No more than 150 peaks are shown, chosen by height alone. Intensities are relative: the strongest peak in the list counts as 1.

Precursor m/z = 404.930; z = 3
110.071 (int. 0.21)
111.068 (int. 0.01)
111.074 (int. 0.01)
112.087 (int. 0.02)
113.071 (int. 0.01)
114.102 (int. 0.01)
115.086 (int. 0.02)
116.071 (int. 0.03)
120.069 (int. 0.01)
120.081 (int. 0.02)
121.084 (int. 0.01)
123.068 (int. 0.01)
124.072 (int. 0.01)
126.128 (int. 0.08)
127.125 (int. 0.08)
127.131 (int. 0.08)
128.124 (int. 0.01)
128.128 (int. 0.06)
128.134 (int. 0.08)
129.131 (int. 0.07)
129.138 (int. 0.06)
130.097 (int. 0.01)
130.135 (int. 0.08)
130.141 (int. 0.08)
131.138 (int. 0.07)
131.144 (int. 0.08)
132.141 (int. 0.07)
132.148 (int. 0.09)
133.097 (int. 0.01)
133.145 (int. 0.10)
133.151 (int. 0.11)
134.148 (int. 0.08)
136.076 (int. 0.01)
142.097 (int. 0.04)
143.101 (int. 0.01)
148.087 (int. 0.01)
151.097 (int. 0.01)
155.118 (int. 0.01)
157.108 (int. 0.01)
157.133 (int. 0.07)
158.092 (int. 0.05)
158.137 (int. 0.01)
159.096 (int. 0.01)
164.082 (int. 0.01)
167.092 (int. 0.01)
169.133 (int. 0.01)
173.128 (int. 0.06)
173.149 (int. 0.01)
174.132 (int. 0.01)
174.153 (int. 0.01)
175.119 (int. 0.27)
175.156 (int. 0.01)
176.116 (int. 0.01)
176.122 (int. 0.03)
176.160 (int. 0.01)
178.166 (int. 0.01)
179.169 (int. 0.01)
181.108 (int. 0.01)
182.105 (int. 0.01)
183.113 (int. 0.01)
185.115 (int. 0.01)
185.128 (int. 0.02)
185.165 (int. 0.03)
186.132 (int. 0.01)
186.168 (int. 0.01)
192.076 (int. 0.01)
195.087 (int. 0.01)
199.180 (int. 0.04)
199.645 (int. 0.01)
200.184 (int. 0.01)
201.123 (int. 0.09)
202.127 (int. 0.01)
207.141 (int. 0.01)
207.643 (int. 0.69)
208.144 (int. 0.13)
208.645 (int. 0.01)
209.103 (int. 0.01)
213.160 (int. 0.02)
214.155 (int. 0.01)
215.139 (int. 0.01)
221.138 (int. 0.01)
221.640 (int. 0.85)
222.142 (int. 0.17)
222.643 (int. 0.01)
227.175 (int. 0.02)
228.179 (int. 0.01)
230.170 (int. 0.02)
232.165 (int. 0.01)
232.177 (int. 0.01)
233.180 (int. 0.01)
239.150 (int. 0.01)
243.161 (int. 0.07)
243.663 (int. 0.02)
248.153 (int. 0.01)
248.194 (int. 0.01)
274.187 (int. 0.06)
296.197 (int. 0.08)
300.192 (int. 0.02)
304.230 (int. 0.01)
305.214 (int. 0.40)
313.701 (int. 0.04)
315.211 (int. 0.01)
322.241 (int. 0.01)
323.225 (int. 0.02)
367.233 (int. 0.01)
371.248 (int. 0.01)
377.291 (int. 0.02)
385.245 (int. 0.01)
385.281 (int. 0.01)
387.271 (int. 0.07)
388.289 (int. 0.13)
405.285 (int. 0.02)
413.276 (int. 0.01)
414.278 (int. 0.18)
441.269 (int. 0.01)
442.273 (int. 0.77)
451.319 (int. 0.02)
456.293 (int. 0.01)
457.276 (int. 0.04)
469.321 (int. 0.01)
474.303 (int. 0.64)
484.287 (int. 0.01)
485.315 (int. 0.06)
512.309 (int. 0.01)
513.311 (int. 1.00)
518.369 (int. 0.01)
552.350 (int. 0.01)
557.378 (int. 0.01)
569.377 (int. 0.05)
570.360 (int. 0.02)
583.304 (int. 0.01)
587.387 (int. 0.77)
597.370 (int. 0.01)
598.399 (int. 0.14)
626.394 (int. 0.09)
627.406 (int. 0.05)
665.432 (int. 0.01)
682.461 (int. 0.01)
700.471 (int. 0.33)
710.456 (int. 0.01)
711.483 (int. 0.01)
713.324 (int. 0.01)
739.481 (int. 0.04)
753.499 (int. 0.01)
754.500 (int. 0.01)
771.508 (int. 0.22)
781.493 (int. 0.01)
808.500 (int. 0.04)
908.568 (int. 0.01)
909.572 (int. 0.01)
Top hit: (tmtpro)-HALLSLVR
Confidence: very strong
PTMs: a TMTpro tag on the N-terminus
Calculated mass: 1211.7675 Da
Matched intensity: 82%
Stretches of unproven order: none
Labelled peaks:
  513.311 b2
  221.640 b1²⁺
  442.273 b1
  587.387 y5
  474.303 y4
  305.214 intact tag
  700.471 y6
  175.119 y1
  771.508 y7
  110.071 immonium H
  414.278 a1
  222.142 b1²⁺ isotope
  598.399 a3
  133.151 reporter ion
  133.145 reporter ion
  201.123 int. LS
  132.148 reporter ion
  626.394 b3
  126.128 reporter ion
  131.144 reporter ion
  130.141 reporter ion
  128.134 reporter ion
  134.148 reporter ion
  127.131 reporter ion
  127.125 reporter ion
  130.135 reporter ion
  131.138 reporter ion
  129.131 reporter ion
  132.141 reporter ion
  157.133 int. AL-CO
  387.271 y3
  129.138 reporter ion
  173.128 int. LS-CO
  274.187 y2
  485.315 a2
  128.128 reporter ion
  158.092 y1-NH3
  569.377 y5-H2O
  313.701 b3²⁺
  739.481 b4
  808.500 b5-H2O
  457.276 y4-NH3
  199.180 int. LL-CO
  185.165 int. LV-CO
  176.122 y1 isotope
  185.128 int. AL
  300.192 int. SLV
  213.160 int. LV
  570.360 y5-NH3
  227.175 int. LL
  112.087 immonium R-NH3
  682.461 y6-H2O
  111.074 immonium H isotope
  202.127 int. LS isotope
  385.245 int. ALLS
  222.643 b1²⁺ 2nd isotope
  413.276 int. LSLV
  456.293 y4-H2O
  157.108 y1-H2O
  158.137 int. AL-CO isotope
  174.132 int. LS-CO isotope
  753.499 y7-H2O
  183.113 int. LS-H2O
  200.184 int. LL-CO isotope
  711.483 a4
  159.096 y1-NH3 isotope
  186.132 int. AL isotope
  228.179 int. LL isotope
  186.168 int. LV-CO isotope
  248.153 b2-H2O²⁺
  128.124 reporter ion

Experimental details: Organism: Rattus norvegicus. Conditions of this sample: material: hippocampus; time: young adult (8 weeks old at start); tmt mix: ethanol gavage and water gavage rats; fraction: 20. The protein sample was treated with trypsin for digestion. The instrument was Q Exactive HF.